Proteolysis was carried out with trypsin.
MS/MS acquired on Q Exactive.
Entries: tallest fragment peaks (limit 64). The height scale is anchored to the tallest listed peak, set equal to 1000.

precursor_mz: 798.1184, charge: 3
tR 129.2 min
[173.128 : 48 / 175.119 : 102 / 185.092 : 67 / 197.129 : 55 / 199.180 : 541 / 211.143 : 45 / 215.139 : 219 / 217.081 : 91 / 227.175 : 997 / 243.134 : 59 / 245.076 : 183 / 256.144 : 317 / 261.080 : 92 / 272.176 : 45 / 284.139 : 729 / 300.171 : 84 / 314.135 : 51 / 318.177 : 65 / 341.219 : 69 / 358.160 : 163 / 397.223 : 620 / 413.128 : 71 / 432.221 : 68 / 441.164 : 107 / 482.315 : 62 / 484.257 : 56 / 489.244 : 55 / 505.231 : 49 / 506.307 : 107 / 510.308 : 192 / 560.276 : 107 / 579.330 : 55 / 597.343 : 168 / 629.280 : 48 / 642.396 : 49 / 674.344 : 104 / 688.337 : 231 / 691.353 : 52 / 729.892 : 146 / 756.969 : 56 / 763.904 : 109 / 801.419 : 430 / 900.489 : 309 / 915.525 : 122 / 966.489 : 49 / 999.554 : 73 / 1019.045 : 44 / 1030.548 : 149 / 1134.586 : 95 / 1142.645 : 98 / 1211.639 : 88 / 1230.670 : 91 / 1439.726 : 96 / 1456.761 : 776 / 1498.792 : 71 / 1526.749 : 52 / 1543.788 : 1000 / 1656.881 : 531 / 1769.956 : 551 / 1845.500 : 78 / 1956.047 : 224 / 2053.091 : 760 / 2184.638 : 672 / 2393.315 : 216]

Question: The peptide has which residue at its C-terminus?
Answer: Lysine, i.e. K.

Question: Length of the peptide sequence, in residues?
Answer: The peptide has 21 residues.

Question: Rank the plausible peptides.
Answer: ILIPWLLSPESLDIKEINGNK (very high)

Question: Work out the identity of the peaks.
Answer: 318.18 -> y3, 432.22 -> y4, 674.34 -> y6, 915.53 -> y8, 1030.55 -> y9, 1230.67 -> y11, 1456.76 -> y13, 1543.79 -> y14, 1656.88 -> y15, 1769.96 -> y16, 1956.05 -> y17, 2053.09 -> y18, 227.18 -> b2, 1439.73 -> y13-NH3, 1526.75 -> y14-NH3, 199.18 -> a2, 185.09 -> internal SP, 211.14 -> internal IP, 215.14 -> internal EI-CO, 217.08 -> internal ES, 243.13 -> internal EI, 256.14 -> internal PW-CO, 272.18 -> internal WL-CO, 284.14 -> internal PW, 300.17 -> internal WL, 314.14 -> internal SPE, 397.22 -> internal IPW, 510.31 -> internal LIPW, 597.34 -> internal PWLLS

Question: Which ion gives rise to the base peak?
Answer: m/z 1543.788: y14, the last 14 residues (SPESLDIKEINGNK), charge 1+.

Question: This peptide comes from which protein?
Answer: Atlastin-1 (Atl1, Q6PST4), residues 299 to 319.